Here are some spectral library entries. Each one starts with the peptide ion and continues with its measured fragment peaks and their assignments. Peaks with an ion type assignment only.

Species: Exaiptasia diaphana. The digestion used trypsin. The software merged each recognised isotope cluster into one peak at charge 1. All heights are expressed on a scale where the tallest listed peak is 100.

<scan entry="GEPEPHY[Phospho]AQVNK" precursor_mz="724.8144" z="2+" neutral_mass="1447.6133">
<mz>110.072 129.103 130.087 147.114 159.077 187.072 199.109 209.093 227.104 235.120 244.130 261.157 360.226 478.151 549.188 559.323 677.249 704.246 775.282 776.316 802.351 939.413 1019.442 1036.465 1262.560</mz>
<intensity>10 52 10 15 11 7 25 7 32 14 11 27 6 12 9 5 24 5 5 19 15 27 15 100 16</intensity>
<label>"imm H" "y1-H2O" "y1-NH3" "y1" "a2" "b2" "EP-CO internal" "EP-H2O internal" "EP internal" "PH internal" "y2-NH3" "y2" "y3" "PHY[Phospho] internal" "PHY[Phospho]A internal" "y5" "PHY[Phospho]AQ internal" "PEPHY[Phospho] internal" "PEPHY[Phospho]A internal" "PHY[Phospho]AQV internal" "y6" "y7" "y8-NH3" "y8" "y10"</label>
</scan>
Confidence: 99%

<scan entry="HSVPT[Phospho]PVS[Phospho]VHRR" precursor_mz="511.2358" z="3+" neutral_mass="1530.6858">
<mz>110.071 112.087 175.119 225.098 284.177 318.686 324.166 465.736 504.257 555.779 605.309 648.835 832.490</mz>
<intensity>27 3 9 23 7 7 18 9 22 8 7 11 100</intensity>
<label>"imm H" "imm R-NH3" "y1" "b2" "y4^2+" "y5-H3PO4^2+" "b3" "y7^2+" "b5-H3PO4" "y9-H3PO4^2+" "y10-H3PO4^2+" "y11-H3PO4^2+" "y7-H3PO4"</label>
</scan>
Confidence: 99%

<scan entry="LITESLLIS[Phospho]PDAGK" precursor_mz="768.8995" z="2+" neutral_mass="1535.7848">
<mz>129.102 199.181 201.123 203.102 204.134 227.175 231.098 275.172 328.223 431.216 487.251 526.288 544.300 556.273 639.374 654.249 657.384 669.357 782.437 880.416 895.523 982.556 993.510 1080.535 1111.589 1212.658 1310.622</mz>
<intensity>8 100 8 22 8 45 22 12 11 9 55 9 11 21 12 42 8 79 51 40 10 55 9 32 14 52 58</intensity>
<label>"y1-H2O" "a2" "SL internal" "TE-CO internal" "y2" "b2" "TE internal" "y3" "b3" "ITES internal" "y5" "b5-H2O" "b5" "y6-H3PO4" "b6-H2O" "y6" "b6" "y7-H3PO4" "y8-H3PO4" "y8" "y9-H3PO4" "y10-H3PO4" "y9" "y10" "y11-H3PO4" "y12-H3PO4" "y12"</label>
</scan>
Confidence: 99%